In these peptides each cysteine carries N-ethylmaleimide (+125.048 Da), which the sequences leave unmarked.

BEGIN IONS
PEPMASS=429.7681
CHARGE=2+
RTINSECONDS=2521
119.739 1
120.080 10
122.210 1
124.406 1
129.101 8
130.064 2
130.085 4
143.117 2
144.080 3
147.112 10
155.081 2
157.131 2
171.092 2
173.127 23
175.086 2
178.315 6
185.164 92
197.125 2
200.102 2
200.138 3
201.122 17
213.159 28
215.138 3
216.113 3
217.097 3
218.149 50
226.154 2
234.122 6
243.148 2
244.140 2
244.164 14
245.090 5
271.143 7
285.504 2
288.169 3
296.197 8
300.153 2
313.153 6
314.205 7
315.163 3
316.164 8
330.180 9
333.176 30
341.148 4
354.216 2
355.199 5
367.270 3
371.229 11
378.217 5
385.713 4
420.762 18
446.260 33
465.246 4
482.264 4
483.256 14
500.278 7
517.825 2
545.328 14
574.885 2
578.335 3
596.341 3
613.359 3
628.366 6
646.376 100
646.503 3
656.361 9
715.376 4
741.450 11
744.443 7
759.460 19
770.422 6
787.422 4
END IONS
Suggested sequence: VITVDLAK
P(correct): 95%
Other candidates: none close
Modifications: none
Theoretical neutral mass: 857.5222 Da
Intensity explained: 63%
Bond coverage: 6 of 7
Observed mass: 857.522 Da
Residues whose order the peaks leave open: D5-L6
Ions assigned:
y(1) +K 147.112
y(2) +A 218.149
y(4) +DL 446.260
y(5) +V 545.328
y(6) +T 646.376
y(7) +I 759.460
b(2) +VI 213.159
b(3) +T 314.205
y(1)-18 129.101
y(1)-17 130.085
y(2)-18 200.138
y(2)-17 201.122
y(6)-18 628.366
y(7)-18 741.450
y(7)-18^2+ 371.229
b(3)-18 296.197
a(2) 185.164
prec-18^2+ 420.762
internal IT 215.138
internal DLA 300.153

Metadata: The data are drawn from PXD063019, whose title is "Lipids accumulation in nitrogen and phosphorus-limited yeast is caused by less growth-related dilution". The study covers Yarrowia lipolytica and Rhodotorula toruloides. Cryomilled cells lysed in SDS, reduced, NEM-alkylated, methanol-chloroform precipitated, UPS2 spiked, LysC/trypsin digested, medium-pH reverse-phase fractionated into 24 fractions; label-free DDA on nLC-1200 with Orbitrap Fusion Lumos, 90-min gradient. The sample was digested using trypsin. Note that fragmentation was by HCD.